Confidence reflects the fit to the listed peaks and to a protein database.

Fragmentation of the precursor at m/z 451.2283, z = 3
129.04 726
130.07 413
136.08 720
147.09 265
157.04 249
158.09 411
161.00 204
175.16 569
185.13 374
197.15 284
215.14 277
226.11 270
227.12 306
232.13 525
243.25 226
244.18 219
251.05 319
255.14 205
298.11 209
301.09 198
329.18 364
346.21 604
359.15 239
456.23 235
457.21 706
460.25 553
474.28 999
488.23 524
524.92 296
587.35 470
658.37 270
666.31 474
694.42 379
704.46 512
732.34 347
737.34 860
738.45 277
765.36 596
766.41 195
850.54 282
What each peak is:
175.16: y1 +R
232.13: y2 +G
346.21: y3 +N
474.28: y4 +Q
587.35: y5 +L
658.37: y6 +A
524.92: y9^2 +RYA
460.25: b4
694.42: b6 +YA
765.36: b7 +A
215.14: y2-17
456.23: y4-18
136.08: Y immonium
766.41: b7 M+1
Candidates:
1. STDRYAALQNGR [very strong, 99%]
PTMs: none
Calculated mass: 1350.6640 Da
Precursor error: -0.7 ppm
Share of listed intensity explained: 41%
Source protein: Serine/threonine-protein kinase MARK1 (Mark1, O08678)
Location: 510-521
Species: Rattus norvegicus
Observed mass: 1350.663 Da

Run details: Species: Rattus norvegicus. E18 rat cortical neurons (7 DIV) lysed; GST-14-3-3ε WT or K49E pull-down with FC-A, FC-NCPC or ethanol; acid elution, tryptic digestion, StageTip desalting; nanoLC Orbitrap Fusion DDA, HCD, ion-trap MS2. The protease used was trypsin. Instrument: Orbitrap Fusion. MS2 resolution: low (0.5 m/z tolerance).